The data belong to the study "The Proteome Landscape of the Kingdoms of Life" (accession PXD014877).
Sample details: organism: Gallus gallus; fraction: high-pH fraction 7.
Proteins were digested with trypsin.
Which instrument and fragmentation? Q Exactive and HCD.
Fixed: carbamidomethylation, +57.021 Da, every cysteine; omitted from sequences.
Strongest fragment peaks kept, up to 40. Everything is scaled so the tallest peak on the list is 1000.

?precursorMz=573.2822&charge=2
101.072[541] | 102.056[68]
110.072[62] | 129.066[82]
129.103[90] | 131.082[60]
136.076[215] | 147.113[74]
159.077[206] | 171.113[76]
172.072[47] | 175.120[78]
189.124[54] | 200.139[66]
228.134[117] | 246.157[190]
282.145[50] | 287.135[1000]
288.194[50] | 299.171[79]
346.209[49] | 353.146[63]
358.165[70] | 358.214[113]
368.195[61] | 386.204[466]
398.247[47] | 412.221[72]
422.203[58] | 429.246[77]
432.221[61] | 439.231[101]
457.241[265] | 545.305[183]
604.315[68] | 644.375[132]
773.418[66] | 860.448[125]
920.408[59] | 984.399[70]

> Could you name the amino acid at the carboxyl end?
Arginine [R].

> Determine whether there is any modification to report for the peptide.
No, none.

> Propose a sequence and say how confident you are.
NGNSEVLADAR (prob. 99%)

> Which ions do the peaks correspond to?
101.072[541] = n/a | 102.056[68] = Imm-E
110.072[62] = n/a | 129.066[82] = n/a
129.103[90] = n/a | 131.082[60] = n/a
136.076[215] = n/a | 147.113[74] = n/a
159.077[206] = n/a | 171.113[76] = n/a
172.072[47] = b2 | 175.120[78] = y1
189.124[54] = n/a | 200.139[66] = n/a
228.134[117] = n/a | 246.157[190] = y2
282.145[50] = n/a | 287.135[1000] = n/a
288.194[50] = n/a | 299.171[79] = n/a
346.209[49] = n/a | 353.146[63] = n/a
358.165[70] = n/a | 358.214[113] = n/a
368.195[61] = n/a | 386.204[466] = n/a
398.247[47] = n/a | 412.221[72] = n/a
422.203[58] = n/a | 429.246[77] = n/a
432.221[61] = y4 | 439.231[101] = n/a
457.241[265] = n/a | 545.305[183] = y5
604.315[68] = n/a | 644.375[132] = y6
773.418[66] = y7 | 860.448[125] = y8
920.408[59] = n/a | 984.399[70] = n/a